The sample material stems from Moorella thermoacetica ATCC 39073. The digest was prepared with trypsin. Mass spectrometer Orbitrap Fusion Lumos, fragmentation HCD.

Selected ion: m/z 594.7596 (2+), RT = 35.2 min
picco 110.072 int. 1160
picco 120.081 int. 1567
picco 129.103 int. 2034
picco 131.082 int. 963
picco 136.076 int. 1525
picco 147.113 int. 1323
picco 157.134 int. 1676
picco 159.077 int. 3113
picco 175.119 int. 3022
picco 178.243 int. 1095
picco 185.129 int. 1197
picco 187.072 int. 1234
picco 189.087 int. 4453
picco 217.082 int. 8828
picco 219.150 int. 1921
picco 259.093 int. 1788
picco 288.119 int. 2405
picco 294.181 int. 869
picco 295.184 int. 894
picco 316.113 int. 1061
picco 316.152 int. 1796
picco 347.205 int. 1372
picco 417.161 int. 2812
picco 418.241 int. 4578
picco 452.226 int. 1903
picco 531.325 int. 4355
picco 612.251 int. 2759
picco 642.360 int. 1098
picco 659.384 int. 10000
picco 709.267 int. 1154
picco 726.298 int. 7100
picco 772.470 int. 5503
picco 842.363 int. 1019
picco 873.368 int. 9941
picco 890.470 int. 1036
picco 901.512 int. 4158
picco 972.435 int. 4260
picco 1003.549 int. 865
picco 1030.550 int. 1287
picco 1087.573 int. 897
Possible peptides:
1) SEVFNC[Carbamidomethyl]GYGR, confident
Chemical formula: C50H73N15O17S
Calculated monoisotopic mass: 1187.5030 Da
Precursor mass error: +1.4 ppm
Matched intensity: 44%
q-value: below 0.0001
Interpreted peaks: 873.368 y7 | 217.082 b2 | 726.298 y6 | 189.087 a2 | 972.435 y8 | 175.119 y1 | 612.251 y5 | 452.226 y4 | 316.152 b3 | 120.081 imm(F) | 136.076 imm(Y) | 709.267 y6-NH3
Another precursor seems to contribute: TGEEIQIAATR/2 at m/z 594.81, with 159.077 b2 | 288.119 b3 | 347.205 y3 | 417.161 b4 | 418.241 y4 | 531.325 y5 | 659.384 y6 | 772.470 y7 | 901.512 y8 | 1030.550 y9 | 1087.573 y10